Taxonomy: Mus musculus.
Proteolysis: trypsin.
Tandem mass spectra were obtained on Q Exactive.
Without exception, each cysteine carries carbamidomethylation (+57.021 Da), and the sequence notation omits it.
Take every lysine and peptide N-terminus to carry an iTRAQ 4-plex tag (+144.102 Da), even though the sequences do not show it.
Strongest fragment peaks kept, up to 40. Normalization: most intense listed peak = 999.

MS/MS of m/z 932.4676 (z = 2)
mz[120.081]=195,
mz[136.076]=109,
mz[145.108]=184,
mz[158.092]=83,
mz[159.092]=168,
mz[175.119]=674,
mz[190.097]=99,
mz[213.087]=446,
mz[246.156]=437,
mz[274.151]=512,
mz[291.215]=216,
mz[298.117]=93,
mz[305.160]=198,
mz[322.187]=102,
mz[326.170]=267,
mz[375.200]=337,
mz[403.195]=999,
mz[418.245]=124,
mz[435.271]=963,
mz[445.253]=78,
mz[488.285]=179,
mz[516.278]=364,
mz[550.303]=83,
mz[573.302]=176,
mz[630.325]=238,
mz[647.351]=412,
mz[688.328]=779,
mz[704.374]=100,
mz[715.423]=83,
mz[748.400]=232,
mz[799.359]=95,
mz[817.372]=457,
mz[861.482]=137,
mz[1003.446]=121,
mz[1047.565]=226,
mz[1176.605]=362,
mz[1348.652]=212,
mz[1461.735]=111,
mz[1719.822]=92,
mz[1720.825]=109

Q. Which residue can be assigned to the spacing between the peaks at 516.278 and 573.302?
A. Taking the difference yields 57.024, in agreement with glycine (G), residue mass 57.021.

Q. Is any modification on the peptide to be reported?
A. No reportable modification.

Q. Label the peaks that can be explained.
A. {"b2": 403.195, "y3": 435.271, "b5": 688.328, "y1": 175.119, "b1": 274.151, "b6": 817.372, "int(PD)": 213.087, "a1": 246.156, "y5": 647.351, "b3": 516.278, "y9": 1176.605, "a2": 375.200, "int(PDL)": 326.170, "y5-NH3": 630.325, "y6": 748.400, "y8": 1047.565, "y11": 1348.652, "y2-NH3": 305.160, "imm. F": 120.081, "whole tag": 145.108, "a3": 488.285, "b4": 573.302, "imm. W": 159.092, "y7": 861.482, "y3-NH3": 418.245, "b7": 1003.446, "y12": 1461.735, "y2": 322.187, "b6-H2O": 799.359, "y4": 550.303, "y1-NH3": 158.092}

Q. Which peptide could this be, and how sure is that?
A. EELGDEWLTPDLFR
Estimated probability: 0.99

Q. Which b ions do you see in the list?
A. b1, b2, b3, b4, b5, b6 and b7.

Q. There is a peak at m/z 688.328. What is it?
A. m/z 688.328 represents b5, namely the first 5 residues (EELGD), charge 1+.

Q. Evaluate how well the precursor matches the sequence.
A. Calculated m/z 932.4659 implies an error of +1.8 ppm.

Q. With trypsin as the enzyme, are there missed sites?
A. None present.